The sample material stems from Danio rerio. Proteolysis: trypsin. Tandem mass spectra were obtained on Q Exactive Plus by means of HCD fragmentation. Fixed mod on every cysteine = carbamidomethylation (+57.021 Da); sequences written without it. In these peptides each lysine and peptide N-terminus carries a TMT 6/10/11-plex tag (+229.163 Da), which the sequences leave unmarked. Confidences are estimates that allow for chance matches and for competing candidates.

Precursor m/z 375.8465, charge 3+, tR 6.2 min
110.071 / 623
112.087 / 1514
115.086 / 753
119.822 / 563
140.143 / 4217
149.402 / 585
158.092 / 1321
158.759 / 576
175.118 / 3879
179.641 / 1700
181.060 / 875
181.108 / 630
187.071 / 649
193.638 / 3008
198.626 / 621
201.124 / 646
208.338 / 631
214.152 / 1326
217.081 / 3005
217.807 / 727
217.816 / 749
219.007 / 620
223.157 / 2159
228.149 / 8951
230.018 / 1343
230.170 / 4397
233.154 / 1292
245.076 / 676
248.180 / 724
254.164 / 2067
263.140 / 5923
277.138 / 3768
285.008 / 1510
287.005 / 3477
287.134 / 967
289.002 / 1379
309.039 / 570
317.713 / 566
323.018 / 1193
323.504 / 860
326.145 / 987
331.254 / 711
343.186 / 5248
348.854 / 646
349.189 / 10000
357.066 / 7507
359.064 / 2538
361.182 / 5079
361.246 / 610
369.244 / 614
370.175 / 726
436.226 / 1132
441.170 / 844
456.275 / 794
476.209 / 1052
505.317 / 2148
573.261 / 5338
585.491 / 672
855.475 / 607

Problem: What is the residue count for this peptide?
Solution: 7 amino acid residues.

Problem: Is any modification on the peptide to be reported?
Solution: Yes, it has phosphorylation on S2.

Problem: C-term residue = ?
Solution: That is arginine (R).

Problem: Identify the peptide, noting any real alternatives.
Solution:
  RS(+79.97)PDGER (99%)

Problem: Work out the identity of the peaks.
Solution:
- 112.087: R-NH3 immonium
- 158.092: y1-NH3
- 175.118: y1
- 193.638: b1(2+)
- 228.149: b2-H3PO4(2+)
- 230.170: tag ion
- 277.138: b2(2+)
- 287.134: y5(2+)
- 343.186: parent-H3PO4(3+)
- 361.182: y3
- 476.209: y4
- 573.261: y5

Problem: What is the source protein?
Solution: SR-related CTD-associated factor 4a (scaf4a, E7F4U8), residues 898 to 904.

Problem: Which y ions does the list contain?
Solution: y1, y3, y4 and y5.

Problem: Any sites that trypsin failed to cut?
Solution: The number of missed sites is 1: after R1.